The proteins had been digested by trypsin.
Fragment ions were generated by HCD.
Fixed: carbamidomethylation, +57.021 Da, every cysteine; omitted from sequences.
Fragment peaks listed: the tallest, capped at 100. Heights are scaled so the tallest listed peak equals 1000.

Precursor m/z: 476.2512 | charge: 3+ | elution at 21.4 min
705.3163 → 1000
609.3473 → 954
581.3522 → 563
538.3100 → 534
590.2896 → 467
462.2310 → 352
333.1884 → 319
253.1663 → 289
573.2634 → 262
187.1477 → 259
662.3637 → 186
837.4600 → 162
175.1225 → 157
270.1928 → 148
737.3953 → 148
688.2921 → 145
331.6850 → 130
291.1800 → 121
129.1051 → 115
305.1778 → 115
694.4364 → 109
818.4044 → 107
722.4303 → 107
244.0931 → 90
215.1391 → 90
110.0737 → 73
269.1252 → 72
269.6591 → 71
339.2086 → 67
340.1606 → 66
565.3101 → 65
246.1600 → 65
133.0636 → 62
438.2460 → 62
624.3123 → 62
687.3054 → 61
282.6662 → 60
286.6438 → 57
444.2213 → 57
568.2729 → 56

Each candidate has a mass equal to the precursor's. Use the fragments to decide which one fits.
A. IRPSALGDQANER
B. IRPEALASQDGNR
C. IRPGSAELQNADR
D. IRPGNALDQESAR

D
Matching b and y ions: 1 for A, 1 for B, 1 for C and 12 for D.

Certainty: firm
Matched peaks:
175.1225  b3-H2O++
244.0931  int DQ
253.1663  b2-NH3
269.1252  int PGN
269.6591  b5++
270.1928  b2
286.6438  y5-H2O++
305.1778  b6++
333.1884  y3
340.1606  int PGNA
444.2213  y4-H2O
462.2310  y4
538.3100  b5
568.2729  int PGNALD
573.2634  y5-NH3
581.3522  a6
590.2896  y5
609.3473  b6
687.3054  y6-H2O
688.2921  y6-NH3
694.4364  a7
705.3163  y6
722.4303  b7
818.4044  y7
837.4600  b8